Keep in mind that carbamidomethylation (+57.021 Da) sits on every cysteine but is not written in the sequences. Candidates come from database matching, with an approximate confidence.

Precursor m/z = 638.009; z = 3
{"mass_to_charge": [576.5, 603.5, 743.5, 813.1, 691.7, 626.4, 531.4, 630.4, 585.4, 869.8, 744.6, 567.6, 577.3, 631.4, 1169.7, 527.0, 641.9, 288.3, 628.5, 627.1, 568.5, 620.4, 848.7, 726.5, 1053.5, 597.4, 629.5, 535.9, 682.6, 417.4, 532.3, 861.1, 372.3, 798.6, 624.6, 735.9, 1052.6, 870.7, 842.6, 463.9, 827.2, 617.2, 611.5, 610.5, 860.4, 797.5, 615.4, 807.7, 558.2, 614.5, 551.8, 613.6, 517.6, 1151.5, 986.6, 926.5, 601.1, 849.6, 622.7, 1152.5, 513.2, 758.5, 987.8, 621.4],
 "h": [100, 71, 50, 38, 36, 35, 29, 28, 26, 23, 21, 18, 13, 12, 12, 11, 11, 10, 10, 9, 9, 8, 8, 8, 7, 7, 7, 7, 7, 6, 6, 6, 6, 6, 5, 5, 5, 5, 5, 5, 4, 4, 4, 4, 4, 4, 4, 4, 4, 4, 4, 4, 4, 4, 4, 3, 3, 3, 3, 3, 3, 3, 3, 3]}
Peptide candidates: {"QIAENAGLEGSVIVNELR": 0.99}
Modifications: none
Formula: C81H138N24O29
Cleavages seen: 10 of 17
Measured neutral mass: 1911.005 Da
Explained peaks:
  288.3 y2
  372.3 y6^2
  417.4 y3
  463.9 b9^2
  527.0 b11-H2O^2
  531.4 y4
  532.3 y4+i
  535.9 b11^2
  576.5 b12-H2O^2
  585.4 b12^2
  630.4 y5
  631.4 y5+i
  641.9 b13^2
  691.7 b14^2
  726.5 y6-NH3
  735.9 y14^2
  743.5 y6
  744.6 y6+i
  797.5 b8
  813.1 b16^2
  842.6 y7
  869.8 b17^2
  926.5 b9
  986.6 y9
  1053.5 b11-NH3
  1169.7 b12

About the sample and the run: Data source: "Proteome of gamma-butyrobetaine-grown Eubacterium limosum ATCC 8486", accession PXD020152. The sample originates from Eubacterium limosum. Conditions of this sample: strain: ATCC 8486; genome: CP019962.1; material: cells; treatment: gamma-butyrobetaine as growth substrate; dose: 50 mM; medium: defined anaerobic low salt medium. Proteolytic enzyme: trypsin. The mass spectrometer was Orbitrap Fusion. Fragment tolerance: 0.5 m/z.